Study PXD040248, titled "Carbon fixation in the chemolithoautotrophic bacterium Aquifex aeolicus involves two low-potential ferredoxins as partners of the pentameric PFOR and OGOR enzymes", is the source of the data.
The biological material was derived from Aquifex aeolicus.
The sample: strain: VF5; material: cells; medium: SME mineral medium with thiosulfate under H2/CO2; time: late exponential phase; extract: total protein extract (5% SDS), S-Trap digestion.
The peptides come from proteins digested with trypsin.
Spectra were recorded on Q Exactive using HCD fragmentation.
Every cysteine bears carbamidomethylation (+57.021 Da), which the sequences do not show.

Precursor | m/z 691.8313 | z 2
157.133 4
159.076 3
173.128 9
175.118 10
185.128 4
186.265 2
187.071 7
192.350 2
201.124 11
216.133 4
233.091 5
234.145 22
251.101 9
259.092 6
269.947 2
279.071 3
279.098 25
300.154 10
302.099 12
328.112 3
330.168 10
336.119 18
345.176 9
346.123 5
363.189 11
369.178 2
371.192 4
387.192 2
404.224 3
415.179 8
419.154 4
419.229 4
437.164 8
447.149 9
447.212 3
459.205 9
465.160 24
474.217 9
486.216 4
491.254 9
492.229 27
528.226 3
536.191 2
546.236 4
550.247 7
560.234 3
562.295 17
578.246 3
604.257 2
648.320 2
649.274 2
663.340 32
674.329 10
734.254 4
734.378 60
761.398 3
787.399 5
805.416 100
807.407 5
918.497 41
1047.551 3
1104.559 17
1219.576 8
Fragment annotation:
m/z 175.118: y1
m/z 404.224: y3
m/z 491.254: y4
m/z 562.295: y5
m/z 663.340: y6
m/z 734.378: y7
m/z 805.416: y8
m/z 918.497: y9
m/z 1047.551: y10
m/z 1104.559: y11
m/z 1219.576: y12
m/z 279.098: b2
m/z 336.119: b3
m/z 465.160: b4
m/z 578.246: b5
m/z 649.274: b6
m/z 387.192: y3-NH3
m/z 787.399: y8-H2O
m/z 447.149: b4-H2O
m/z 560.234: b5-H2O
m/z 251.101: a2
m/z 437.164: a4
m/z 550.247: a5
m/z 157.133: int IA-CO
m/z 159.076: int AS
m/z 185.128: int IA
m/z 187.071: int GE
m/z 300.154: int GEI
m/z 302.099: int DGE
m/z 371.192: int GEIA
m/z 415.179: int DGEI
Best match: YDGEIAATASTQR (high)
Mods: none; Bond coverage: 11 of 12; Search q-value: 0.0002; Protein's organism: Aquifex aeolicus; Measured neutral mass: 1381.648 Da